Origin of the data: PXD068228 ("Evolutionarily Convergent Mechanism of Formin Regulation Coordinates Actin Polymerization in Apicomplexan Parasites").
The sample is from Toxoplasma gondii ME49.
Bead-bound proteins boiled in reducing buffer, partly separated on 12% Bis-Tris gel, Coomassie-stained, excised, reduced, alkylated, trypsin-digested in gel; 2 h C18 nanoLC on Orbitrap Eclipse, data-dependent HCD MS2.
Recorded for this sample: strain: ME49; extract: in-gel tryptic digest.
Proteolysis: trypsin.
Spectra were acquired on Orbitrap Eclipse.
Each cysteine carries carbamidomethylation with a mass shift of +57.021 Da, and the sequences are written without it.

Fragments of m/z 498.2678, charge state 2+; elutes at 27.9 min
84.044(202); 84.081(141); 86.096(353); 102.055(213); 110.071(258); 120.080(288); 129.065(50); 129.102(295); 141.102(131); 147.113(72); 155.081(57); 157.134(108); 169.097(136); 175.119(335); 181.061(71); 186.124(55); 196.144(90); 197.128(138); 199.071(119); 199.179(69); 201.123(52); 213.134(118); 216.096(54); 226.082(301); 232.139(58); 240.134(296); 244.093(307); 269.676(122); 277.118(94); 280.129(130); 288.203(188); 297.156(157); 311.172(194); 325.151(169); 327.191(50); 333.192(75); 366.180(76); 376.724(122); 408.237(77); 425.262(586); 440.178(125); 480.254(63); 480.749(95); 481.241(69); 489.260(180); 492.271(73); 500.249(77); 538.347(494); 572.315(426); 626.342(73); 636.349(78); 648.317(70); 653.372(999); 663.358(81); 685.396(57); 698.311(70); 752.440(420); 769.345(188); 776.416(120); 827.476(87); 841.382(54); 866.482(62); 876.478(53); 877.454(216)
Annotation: 175.119 is y1 +R, 288.203 is y2 +L, 425.262 is y3 +H, 538.347 is y4 +I, 269.676 is y4++, 653.372 is y5 +D, 327.191 is y5++, 752.440 is y6 +V, 376.724 is y6++, 866.482 is y7 +N, 244.093 is b2 +EN, 408.237 is y3-NH3, 636.349 is y5-NH3, 226.082 is b2-H2O, 325.151 is b3-H2O, 440.178 is b4-H2O, 102.055 is a1, 216.096 is a2, 489.260 is precursor-H2O++, 366.180 is internal DIH, 84.044 is imm(E-H2O), 86.096 is imm(L/I), 110.071 is imm(H)
Matches:
1) ENVDIHLR 99%
Modifications: none; Chemical formula: C42H70N14O14; Bonds covered: 7 of 7; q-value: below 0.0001; Source protein: ATPase, AAA family protein (TGME49_234420, A0A125YNK2); Residues: 199-206; Species: Toxoplasma gondii